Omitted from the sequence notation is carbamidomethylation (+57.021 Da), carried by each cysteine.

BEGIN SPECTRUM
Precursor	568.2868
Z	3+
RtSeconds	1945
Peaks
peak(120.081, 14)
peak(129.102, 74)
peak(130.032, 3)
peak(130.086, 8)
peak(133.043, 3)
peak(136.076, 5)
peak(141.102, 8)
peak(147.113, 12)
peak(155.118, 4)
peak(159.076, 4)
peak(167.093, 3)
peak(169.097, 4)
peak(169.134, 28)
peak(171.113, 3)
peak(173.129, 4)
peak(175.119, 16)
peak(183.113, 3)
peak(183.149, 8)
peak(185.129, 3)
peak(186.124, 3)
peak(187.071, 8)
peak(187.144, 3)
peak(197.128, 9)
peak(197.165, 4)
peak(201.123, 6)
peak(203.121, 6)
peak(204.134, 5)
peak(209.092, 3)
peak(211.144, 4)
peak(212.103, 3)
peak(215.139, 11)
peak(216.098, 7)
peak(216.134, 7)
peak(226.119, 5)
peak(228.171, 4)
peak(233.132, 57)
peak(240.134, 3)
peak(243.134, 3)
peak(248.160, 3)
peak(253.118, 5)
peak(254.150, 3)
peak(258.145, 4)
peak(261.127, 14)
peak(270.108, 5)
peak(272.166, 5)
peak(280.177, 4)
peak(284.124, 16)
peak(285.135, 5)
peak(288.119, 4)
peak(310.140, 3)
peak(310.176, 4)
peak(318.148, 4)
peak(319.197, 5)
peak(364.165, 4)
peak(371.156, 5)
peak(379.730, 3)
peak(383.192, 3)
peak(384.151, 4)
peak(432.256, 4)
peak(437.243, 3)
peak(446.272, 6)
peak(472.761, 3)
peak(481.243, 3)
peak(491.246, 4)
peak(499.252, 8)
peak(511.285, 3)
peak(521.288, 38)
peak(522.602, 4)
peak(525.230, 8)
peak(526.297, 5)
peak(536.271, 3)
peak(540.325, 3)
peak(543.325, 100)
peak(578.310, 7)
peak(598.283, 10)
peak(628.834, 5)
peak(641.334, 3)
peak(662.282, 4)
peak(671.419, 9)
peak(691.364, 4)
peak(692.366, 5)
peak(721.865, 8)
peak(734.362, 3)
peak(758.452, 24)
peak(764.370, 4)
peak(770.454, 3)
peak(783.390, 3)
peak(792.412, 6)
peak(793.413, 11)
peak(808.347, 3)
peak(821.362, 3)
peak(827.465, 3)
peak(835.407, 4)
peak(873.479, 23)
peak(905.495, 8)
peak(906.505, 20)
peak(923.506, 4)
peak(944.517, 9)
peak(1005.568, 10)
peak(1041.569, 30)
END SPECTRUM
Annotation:
- y5, 543.325
- a2, 233.132
- y10^2+, 521.288
- y10, 1041.569
- y7, 758.452
- y8, 873.479
- y1, 175.119
- int. PAD, 284.124
- b2, 261.127
- int. TI, 215.139
- b6-CH4SO, 598.283
- y6, 671.419
- y9, 944.517
- b2-CH4SO, 197.128
- y14^2+, 721.865
- int. PADSK, 499.252
- int. GE, 187.071
- int. PA-CO, 141.102
- int. SK, 216.134
- int. TN, 216.098
- y11^2+, 578.310
- y4, 446.272
- int. PADS, 371.156
- y5^2+, 272.166
- y5-NH3, 526.297
- y12^2+, 628.834
- int. GET-H2O, 270.108
- int. PA, 169.097
- b6, 662.282
- b3, 318.148
- int. GT, 159.076
- int. GET, 288.119
- y7^2+, 379.730
- y9^2+, 472.761
- b3-CH4SO, 254.150
- y8^2+, 437.243
- b4-CH4SO, 383.192
- y3-H2O^2+, 186.124
- int. NP, 212.103
- int. LG, 171.113
- int. TI-CO, 187.144
Leading candidate: M(ox)LGETNPADSKPGTIR [near certain, 99%]
Measured neutral mass: 1701.839 Da
Order not shown by the fragments: M1-L2, G13-I15

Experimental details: The sample originates from Homo sapiens. Conditions of this sample: clinical group: histologically normal; time: fetal; material: liver; extract: basic reversed-phase peptide fractionation; method: basic reversed-phase fractionation, LTQ Orbitrap Elite; fraction: 23. Spectra were acquired by HCD fragmentation.